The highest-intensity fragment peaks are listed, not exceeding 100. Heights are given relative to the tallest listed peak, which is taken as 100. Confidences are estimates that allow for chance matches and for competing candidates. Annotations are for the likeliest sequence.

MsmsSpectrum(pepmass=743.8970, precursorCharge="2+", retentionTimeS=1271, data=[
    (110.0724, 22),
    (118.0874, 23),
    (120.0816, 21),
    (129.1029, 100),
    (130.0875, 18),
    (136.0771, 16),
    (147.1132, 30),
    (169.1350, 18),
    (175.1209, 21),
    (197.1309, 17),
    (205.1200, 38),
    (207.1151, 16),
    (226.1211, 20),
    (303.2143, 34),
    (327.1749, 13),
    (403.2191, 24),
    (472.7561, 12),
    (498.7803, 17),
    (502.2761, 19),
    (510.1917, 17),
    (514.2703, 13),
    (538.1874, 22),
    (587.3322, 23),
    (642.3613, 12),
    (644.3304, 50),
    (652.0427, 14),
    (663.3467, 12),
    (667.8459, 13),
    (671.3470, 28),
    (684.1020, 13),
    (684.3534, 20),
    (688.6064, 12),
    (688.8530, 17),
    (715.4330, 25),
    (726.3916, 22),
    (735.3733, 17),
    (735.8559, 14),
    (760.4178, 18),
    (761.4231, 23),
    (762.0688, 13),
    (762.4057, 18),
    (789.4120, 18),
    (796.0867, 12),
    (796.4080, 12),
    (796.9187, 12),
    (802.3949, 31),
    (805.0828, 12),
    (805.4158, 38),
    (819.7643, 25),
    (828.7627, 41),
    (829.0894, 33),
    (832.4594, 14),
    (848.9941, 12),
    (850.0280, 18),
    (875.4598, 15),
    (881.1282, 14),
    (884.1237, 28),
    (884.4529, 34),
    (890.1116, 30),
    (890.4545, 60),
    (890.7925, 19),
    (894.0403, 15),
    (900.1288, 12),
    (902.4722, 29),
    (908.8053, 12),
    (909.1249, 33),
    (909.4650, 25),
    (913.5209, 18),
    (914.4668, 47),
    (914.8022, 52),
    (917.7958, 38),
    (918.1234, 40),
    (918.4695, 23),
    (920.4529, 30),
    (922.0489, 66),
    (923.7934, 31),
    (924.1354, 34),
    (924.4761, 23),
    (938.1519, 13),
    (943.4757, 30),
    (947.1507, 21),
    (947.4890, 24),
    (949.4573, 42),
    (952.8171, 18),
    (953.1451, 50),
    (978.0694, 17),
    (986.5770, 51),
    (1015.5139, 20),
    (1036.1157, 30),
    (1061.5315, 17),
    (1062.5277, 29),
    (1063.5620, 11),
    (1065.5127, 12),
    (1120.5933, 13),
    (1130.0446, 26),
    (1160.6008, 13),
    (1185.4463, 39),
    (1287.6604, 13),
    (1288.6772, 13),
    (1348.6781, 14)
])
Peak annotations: y1 (175.1209), y6 (671.3470), y7 (802.3949), y8 (949.4573), y9 (1062.5277), y11 (1287.6604), y11(2+) (644.3304), y6-H2O(2+) (327.1749), parent-NH3(2+) (735.3733), imm F (120.0816)
Leading candidate: KAPQLFMGPVENR
Chance of being right: 90%
Alternative assignments: none
Mods: none
Theoretical neutral mass: 1485.7762 Da
Cleavages seen: 6 of 12
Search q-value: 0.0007
Species: Acididesulfobacillus acetoxydans
Precursor neutral mass: 1485.779 Da

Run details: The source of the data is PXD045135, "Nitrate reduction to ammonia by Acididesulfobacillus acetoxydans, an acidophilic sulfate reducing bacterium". In terms of species, the sample is from Acididesulfobacillus acetoxydans. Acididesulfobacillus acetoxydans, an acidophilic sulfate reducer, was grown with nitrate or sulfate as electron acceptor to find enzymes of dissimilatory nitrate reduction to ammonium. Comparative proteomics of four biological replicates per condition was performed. Sample conditions: strain: DSM 29876; material: cells; medium: anoxic basal medium with glycerol and yeast extract; time: mid-exponential phase; treatment: nitrate as electron acceptor (20 mM nitrate). The protease used was trypsin. The mass spectrometer used was Orbitrap Exploris 480, with HCD as the fragmentation method.